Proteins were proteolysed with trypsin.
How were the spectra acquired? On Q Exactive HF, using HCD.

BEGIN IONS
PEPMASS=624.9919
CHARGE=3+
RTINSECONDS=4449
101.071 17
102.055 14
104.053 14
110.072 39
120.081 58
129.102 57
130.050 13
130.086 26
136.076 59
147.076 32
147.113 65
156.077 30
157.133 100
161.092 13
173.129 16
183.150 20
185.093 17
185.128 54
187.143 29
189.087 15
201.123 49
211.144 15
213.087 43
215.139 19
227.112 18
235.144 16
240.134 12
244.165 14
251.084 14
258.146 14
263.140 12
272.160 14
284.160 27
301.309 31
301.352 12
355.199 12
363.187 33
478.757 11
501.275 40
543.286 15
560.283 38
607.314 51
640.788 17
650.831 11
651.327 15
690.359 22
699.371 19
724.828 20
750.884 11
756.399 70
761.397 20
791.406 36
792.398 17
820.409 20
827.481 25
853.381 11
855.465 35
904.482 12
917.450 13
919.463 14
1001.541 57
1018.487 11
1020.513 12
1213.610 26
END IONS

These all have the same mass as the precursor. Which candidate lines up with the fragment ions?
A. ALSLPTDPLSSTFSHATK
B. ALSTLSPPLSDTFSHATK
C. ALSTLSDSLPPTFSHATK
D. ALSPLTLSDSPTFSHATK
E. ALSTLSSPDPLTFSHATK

Candidate E. Compare the matched b and y ions: 6 for A, 8 for B, 8 for C, 6 for D and 13 for E.

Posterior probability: 99%
Explained peaks:
* 110.072 = imm. H
* 120.081 = imm. F
* 129.102 = y(1)-H2O
* 130.086 = y(1)-NH3
* 147.113 = y(1)
* 157.133 = a(2)
* 161.092 = int(ST-CO)
* 173.129 = int(LS-CO)
* 183.150 = int(PL-CO)
* 185.093 = int(SP)
* 185.128 = b(2)
* 187.143 = int(TL-CO)
* 189.087 = int(ST)
* 201.123 = int(LS)
* 211.144 = int(PL)
* 213.087 = int(PD)
* 215.139 = int(TL)
* 244.165 = a(3)
* 263.140 = y(5)-H2O++
* 272.160 = b(3)
* 355.199 = b(4)-H2O
* 501.275 = y(9)++
* 543.286 = y(5)
* 607.314 = y(11)++
* 650.831 = y(12)++
* 651.327 = y(12)++ 13C
* 690.359 = y(6)
* 750.884 = y(14)++
* 791.406 = y(7)
* 792.398 = y(15)-H2O++
* 904.482 = y(8)
* 1001.541 = y(9)
* 1213.610 = y(11)